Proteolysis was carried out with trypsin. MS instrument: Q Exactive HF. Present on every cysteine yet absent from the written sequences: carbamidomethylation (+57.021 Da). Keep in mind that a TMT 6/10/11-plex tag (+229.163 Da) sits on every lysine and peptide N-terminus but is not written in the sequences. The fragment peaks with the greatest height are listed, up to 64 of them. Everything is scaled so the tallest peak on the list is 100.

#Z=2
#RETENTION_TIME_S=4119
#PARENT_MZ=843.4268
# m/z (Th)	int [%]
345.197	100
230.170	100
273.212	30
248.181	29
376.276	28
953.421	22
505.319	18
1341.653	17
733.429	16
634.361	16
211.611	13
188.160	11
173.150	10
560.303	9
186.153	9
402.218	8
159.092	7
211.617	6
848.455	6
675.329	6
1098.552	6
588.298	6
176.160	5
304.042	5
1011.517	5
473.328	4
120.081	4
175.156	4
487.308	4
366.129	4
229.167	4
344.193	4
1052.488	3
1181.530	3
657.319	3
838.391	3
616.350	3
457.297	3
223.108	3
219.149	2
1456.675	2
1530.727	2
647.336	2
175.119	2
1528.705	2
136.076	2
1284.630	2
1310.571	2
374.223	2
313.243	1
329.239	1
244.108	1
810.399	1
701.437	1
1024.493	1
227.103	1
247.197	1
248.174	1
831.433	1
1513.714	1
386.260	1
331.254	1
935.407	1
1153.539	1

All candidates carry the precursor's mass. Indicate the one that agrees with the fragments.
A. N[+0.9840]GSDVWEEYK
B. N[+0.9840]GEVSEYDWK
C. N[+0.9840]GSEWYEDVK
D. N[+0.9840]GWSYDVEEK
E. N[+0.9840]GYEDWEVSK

N[+0.9840]GWSYDVEEK, choice D. Count of matched b and y ions: 6 for A, 6 for B, 6 for C, 18 for D and 6 for E.

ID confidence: confident
Fragment ions:
136.076 → Y immonium
159.092 → W immonium
230.170 → intact tag
244.108 → int. GW
345.197 → b(1)
366.129 → int. SYD
374.223 → a(2)
376.276 → y(1)
402.218 → b(2)
487.308 → y(2)-H2O
505.319 → y(2)
560.303 → a(3)
588.298 → b(3)
616.350 → y(3)-H2O
634.361 → y(3)
647.336 → a(4)
657.319 → b(4)-H2O
675.329 → b(4)
733.429 → y(4)
810.399 → a(5)
831.433 → y(5)-NH3
838.391 → b(5)
848.455 → y(5)
935.407 → b(6)-H2O
953.421 → b(6)
1011.517 → y(6)
1024.493 → a(7)
1052.488 → b(7)
1098.552 → y(7)
1153.539 → a(8)
1181.530 → b(8)
1284.630 → y(8)
1310.571 → b(9)
1341.653 → y(9)